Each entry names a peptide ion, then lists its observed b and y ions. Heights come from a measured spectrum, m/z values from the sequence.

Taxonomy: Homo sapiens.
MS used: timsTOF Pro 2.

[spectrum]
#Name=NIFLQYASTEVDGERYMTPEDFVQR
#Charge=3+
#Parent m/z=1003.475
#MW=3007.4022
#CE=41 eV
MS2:
(1391.145, 28) y23^2
(1381.663, 37) b12
(1317.611, 46) y22^2
(1285.588, 45) y10
(1261.069, 62) y21^2
(1197.039, 77) y20^2
(1122.525, 24) y9
(1115.508, 75) y19^2
(1079.989, 39) y18^2
(1059.994, 36) b18^2
(1036.473, 34) y17^2
(1009.470, 28) b17^2
(991.484, 19) y8
(985.949, 81) y16^2
(943.950, 100) b16^2
(937.478, 63) b8
(921.428, 40) y15^2
(890.437, 81) y7
(871.894, 77) y14^2
(862.418, 30) b15^2
(850.446, 41) b7
(814.380, 29) y13^2
(779.409, 49) b6
(616.345, 52) b5
(561.766, 61) y9^2
(549.314, 50) y4
(488.287, 43) b4
(375.203, 94) b3
(228.134, 37) b2

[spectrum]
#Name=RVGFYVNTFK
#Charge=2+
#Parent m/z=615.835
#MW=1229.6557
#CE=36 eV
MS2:
(1084.557, 43) b9
(1074.562, 35) y9
(975.493, 30) y8
(937.489, 30) b8
(836.441, 55) b7
(722.398, 100) b6
(623.330, 60) b5
(608.340, 58) y5
(460.267, 28) b4
(294.181, 28) y2

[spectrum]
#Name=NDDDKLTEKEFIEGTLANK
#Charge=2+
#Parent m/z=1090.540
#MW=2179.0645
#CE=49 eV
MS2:
(802.358, 75) b7
(732.389, 57) y7
(588.226, 72) b5
(460.131, 61) b4
(445.277, 91) y4
(332.193, 100) y3

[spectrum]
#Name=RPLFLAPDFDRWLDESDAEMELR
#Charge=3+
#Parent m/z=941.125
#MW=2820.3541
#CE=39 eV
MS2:
(1267.586, 98) b21^2
(1172.610, 20) b10
(1137.545, 51) b19^2
(1097.989, 52) y18^2
(1079.467, 8) y9
(1037.505, 58) b17^2
(956.431, 83) y15^2
(950.425, 37) y8
(910.515, 100) b8
(871.954, 77) b14^2
(825.383, 68) y13^2
(748.366, 51) y6

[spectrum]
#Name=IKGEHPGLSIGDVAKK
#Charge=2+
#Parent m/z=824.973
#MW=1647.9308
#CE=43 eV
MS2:
(1204.632, 86) b12
(1084.636, 52) y11
(1032.584, 64) b10
(987.583, 55) y10
(919.500, 83) b9
(832.468, 23) b8
(817.478, 62) y8
(730.446, 96) y7
(662.362, 41) b6
(565.309, 73) b5
(445.313, 87) y4
(275.208, 100) y2

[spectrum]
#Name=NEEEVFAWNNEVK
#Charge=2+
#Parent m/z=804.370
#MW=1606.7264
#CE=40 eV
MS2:
(1364.648, 18) y11
(1362.560, 19) b11
(1235.605, 30) y10
(1233.517, 31) b10
(1119.474, 26) b9
(1106.563, 26) y9
(1007.495, 100) y8
(1005.431, 25) b8
(860.426, 53) y7
(819.352, 26) b7
(789.389, 40) y6
(748.315, 21) b6
(603.310, 51) y5
(601.246, 63) b5
(502.178, 45) b4
(489.267, 49) y4
(375.224, 34) y3
(373.135, 65) b3
(246.181, 51) y2
(244.093, 28) b2

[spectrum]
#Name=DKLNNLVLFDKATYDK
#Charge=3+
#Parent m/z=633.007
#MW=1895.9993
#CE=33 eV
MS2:
(1199.631, 46) y10
(1100.562, 64) y9
(987.478, 26) y8
(910.536, 39) b8
(840.410, 36) y7
(797.452, 26) b7
(770.904, 34) y13^2
(725.383, 8) y6
(713.882, 43) y12^2
(698.383, 33) b6
(600.319, 41) y10^2
(597.288, 64) y5
(585.299, 33) b5
(550.785, 48) y9^2
(526.251, 34) y4
(494.243, 63) y8^2
(425.203, 100) y3
(399.229, 49) b7^2
(357.213, 54) b3

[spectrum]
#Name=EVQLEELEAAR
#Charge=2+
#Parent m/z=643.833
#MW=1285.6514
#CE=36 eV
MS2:
(1058.548, 51) y9
(1041.510, 59) b9
(970.473, 29) b8
(930.489, 78) y8
(817.405, 91) y7
(688.362, 100) y6
(559.320, 31) y5
(470.261, 59) b4
(446.236, 39) y4
(357.177, 81) b3
(317.193, 96) y3

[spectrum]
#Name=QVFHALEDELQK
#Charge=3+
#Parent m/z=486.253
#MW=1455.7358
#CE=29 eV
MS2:
(945.489, 62) y8
(874.452, 37) y7
(761.368, 51) y6
(517.298, 10) y4
(437.729, 46) y7^2
(388.255, 83) y3
(275.171, 100) y2